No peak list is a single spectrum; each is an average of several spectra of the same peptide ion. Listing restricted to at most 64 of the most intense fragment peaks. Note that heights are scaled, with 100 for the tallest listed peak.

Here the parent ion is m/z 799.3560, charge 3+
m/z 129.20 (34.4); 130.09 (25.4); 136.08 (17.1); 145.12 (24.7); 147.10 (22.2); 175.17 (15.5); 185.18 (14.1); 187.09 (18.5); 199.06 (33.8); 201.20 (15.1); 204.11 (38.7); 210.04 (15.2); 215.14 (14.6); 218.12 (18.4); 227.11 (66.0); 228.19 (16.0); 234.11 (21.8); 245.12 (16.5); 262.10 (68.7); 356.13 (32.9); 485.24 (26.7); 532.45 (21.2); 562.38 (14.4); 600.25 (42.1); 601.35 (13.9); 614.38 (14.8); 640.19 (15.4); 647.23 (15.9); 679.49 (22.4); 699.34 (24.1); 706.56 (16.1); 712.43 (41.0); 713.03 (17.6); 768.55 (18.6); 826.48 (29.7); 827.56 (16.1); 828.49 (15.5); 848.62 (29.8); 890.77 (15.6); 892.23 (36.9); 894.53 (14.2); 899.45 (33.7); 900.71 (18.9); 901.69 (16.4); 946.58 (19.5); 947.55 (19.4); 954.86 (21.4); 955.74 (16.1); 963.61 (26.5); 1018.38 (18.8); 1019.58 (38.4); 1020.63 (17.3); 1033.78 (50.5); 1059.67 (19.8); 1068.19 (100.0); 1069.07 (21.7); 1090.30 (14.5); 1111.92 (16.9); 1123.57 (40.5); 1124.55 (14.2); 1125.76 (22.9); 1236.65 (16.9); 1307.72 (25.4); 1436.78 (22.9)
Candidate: TC[+57.0215]PEEEDVEAIC[+57.0215]HFFNTIGK
Conf.: secure
Modifications: carbamidomethylation on C2 and carbamidomethylation on C12; Formula: C103H154N26O36S2; Calculated monoisotopic mass: 2395.0460 Da; Matched intensity: 43%
Matched peaks:
y1-H2O 129.20
y1 147.10
y2 204.11
a2 234.11
b2 262.10
y5 532.45
y9++ 562.38
y6 679.49
y18+++ 712.43
y13++ 768.55
y7 826.48
y7 M+1 827.56
y15++ 890.77
y16++ 954.86
y8 963.61
y17++ 1019.58
y18++ 1068.19
y9 1123.57
y9 M+1 1124.55
b19++ 1125.76
y10 1236.65
y11 1307.72
y12 1436.78

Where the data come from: In terms of species, the sample is from Zea mays. The spectra were recorded with HCD fragmentation. The fragment scans are low resolution (about ±0.5 m/z).